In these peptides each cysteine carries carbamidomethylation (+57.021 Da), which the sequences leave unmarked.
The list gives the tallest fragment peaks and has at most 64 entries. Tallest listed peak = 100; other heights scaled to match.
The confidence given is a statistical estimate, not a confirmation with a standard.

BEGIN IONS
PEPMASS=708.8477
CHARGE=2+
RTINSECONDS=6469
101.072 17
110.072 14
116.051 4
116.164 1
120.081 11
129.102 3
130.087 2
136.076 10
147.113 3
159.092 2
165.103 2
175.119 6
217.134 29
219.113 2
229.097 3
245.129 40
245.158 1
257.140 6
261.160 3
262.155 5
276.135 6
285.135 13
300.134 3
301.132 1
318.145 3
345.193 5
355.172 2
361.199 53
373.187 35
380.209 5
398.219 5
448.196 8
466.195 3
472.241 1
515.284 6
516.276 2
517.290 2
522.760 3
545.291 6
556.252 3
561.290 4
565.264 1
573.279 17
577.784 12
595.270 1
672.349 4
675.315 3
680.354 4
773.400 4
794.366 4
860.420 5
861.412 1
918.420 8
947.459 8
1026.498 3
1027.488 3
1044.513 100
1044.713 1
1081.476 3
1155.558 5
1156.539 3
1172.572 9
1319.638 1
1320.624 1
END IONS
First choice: PFQPSSTVPDWR
Reliability: 99%
Mass error: -1.8 ppm | Share of listed intensity explained: 70% | Bond coverage: 10 of 11 | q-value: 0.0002 | Measured neutral mass: 1415.681 Da | Order taken from the database: P9-D10
Peak identities: Imm-Q 101.07, Imm-F 120.08, Imm-W 159.09, y1 175.12, a2 217.13, b2 245.13, internal-FQ 276.14, a3 345.19, y2 361.20, b3 373.19, internal-PSSTV 472.24, y9(2+) 522.76, y4-NH3 556.25, y4 573.28, y10-H2O(2+) 577.78, y5 672.35, y6 773.40, y7 860.42, y8 947.46, y9-H2O 1026.50, y9-NH3 1027.49, y9 1044.51, y10 1172.57, y11 1319.64

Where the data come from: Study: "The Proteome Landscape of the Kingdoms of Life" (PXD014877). Conditions of this sample: organism: Gallus gallus; fraction: high-pH fraction 7. Proteolysis was carried out with trypsin. These are HCD spectra acquired on Q Exactive.